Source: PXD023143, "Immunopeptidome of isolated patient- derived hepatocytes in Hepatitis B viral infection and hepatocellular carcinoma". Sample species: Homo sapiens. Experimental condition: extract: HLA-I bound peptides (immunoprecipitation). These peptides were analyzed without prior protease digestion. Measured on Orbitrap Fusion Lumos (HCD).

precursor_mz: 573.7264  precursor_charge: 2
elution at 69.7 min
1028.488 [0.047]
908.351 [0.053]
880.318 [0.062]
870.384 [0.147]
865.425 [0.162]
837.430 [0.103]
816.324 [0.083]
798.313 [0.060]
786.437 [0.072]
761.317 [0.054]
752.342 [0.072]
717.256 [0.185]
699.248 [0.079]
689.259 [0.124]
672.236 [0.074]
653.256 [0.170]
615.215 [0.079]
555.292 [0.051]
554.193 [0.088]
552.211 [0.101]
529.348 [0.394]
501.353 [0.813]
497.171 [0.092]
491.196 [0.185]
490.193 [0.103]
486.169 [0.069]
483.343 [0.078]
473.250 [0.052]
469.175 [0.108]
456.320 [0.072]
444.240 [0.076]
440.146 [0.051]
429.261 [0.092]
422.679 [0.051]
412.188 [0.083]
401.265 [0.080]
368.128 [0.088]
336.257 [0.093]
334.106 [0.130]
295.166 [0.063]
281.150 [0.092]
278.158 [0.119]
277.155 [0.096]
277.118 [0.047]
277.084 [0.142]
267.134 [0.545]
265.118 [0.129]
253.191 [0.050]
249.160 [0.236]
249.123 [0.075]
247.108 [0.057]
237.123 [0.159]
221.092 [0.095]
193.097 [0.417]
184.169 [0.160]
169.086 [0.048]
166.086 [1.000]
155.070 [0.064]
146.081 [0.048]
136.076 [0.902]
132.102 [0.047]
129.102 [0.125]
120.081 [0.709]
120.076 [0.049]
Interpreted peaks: 120.081 imm F; 136.076 imm Y; 166.086 y1; 193.097 a2; 221.092 b2; 237.123 internal YT-CO; 247.108 internal YT-H2O; 249.123 y2-H2O; 265.118 internal YT; 267.134 y2; 277.084 internal M[Oxidation]E; 334.106 internal M[Oxidation]EG; 368.128 b3; 412.188 y3-H2O; 440.146 internal YM[Oxidation]E; 469.175 a4; 490.193 b5-CH4SO; 497.171 b4; 554.193 b5; 653.256 b6-CH4SO; 689.259 a6; 699.248 b6-H2O; 717.256 b6; 761.317 y6-H2O; 816.324 b7-CH4SO; 880.318 b7; 908.351 y7-H2O
Sequence: GYM[Oxidation]EGYYTF - 0.99
Modifications: oxidation on M3
Molecular formula: C54H67N9O17S
Calculated mass: 1145.4376 Da
Share of listed intensity explained: 58%
Backbone bonds with an ion: 7 of 8
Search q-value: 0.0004
Precursor neutral mass: 1145.438 Da
Order taken from the database: G1-Y2